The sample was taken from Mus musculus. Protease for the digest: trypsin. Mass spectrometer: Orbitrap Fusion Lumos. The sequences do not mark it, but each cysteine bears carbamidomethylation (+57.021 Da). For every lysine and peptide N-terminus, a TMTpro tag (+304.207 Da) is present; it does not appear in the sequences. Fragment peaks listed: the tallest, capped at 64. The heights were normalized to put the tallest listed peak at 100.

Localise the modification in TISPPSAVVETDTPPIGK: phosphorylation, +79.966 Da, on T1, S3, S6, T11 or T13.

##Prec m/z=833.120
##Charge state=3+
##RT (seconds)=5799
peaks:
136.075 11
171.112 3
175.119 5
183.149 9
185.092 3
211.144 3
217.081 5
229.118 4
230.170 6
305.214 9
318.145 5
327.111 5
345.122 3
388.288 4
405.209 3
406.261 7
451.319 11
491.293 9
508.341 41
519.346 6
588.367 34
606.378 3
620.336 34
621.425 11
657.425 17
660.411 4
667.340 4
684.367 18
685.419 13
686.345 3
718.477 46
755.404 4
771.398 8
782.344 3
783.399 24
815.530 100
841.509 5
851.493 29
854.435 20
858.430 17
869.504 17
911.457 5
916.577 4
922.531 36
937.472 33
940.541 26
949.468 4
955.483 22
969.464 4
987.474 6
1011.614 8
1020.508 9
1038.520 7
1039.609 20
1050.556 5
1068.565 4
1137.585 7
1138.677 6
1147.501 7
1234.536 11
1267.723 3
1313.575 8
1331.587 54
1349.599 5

For b1+ at 406.261 and b2+ at 519.346, S3 gives a match and placement on T1 gives none. Agreement with b3+ at 686.345 and b4+ at 783.399 is found for S3 but not for S6. The signal assigned to b4+ at 783.399, b7+ at 1038.520 and b8+ at 1137.585 is compatible with S3 and not with T11. site: S3 | peptide: TIS[Phospho]PPSAVVETDTPPIGK.

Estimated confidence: firm, 99%
Explained peaks: 171.112 internal-AV; 183.149 internal-PI-CO; 185.092 internal-PS; 211.144 internal-PI; 217.081 internal-TD; 229.118 internal-VE; 305.214 tag ion; 406.261 b1+; 451.319 y1+; 508.341 y2+; 519.346 b2+; 588.367 b3-H3PO4+; 621.425 y3+; 685.419 b4-H3PO4+; 686.345 b3+; 718.477 y4+; 755.404 a4+; 783.399 b4+; 815.530 y5+; 869.504 b6-H3PO4+; 916.577 y6+; 940.541 b7-H3PO4+; 949.468 b6-H2O+; 1020.508 b7-H2O+; 1038.520 b7+; 1039.609 b8-H3PO4+; 1137.585 b8+; 1138.677 b9-H3PO4+; 1267.723 b10-H3PO4+